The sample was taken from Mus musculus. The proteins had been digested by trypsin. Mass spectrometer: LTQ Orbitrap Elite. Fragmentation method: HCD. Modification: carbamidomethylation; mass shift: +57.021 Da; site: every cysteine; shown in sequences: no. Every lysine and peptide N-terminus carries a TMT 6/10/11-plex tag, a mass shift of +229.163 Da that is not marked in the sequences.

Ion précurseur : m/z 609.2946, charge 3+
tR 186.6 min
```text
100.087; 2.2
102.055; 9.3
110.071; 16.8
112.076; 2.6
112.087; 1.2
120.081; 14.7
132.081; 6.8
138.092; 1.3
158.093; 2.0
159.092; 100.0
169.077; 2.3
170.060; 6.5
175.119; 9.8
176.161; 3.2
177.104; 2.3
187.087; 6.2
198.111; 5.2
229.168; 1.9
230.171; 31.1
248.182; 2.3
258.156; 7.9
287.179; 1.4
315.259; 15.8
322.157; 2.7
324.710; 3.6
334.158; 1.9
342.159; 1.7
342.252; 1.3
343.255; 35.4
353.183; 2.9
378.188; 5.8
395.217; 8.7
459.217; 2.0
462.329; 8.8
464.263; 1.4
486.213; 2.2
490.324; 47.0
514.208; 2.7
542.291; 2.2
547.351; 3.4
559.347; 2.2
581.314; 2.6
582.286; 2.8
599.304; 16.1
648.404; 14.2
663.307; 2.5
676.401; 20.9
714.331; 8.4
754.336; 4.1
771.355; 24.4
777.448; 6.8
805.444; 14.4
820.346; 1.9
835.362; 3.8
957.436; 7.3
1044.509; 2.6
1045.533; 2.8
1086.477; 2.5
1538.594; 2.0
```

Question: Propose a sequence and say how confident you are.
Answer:
- LFWEWGDGFHM[Oxidation]R - 99%

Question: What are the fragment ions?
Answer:
mz,ion
102.055,Imm-E
110.071,Imm-H
112.087,Imm-R-NH3
120.081,Imm-F
158.093,y1-NH3
159.092,Imm-W
175.119,y1
230.171,tag ion
258.156,y2-CH4SO
315.259,a1
322.157,y2
334.158,internal FW
342.159,internal GFH
343.255,b1
395.217,y3-CH4SO
459.217,y3
462.329,a2
490.324,b2
599.304,y5-CH4SO
648.404,a3
663.307,y5
676.401,b3
714.331,y6-CH4SO
771.355,y7-CH4SO
777.448,a4
805.444,b4
835.362,y7
957.436,y8-CH4SO
1086.477,y9-CH4SO

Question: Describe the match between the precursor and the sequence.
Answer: Error in ppm: +0.6 (calculated m/z 609.2942).

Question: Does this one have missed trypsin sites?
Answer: No site was missed.

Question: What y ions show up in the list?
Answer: y1, y2, y3, y5 and y7.

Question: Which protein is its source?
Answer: Cap-specific mRNA (nucleoside-2'-O-)-methyltransferase 1 (Cmtr1, Q9DBC3), residues 798 to 809.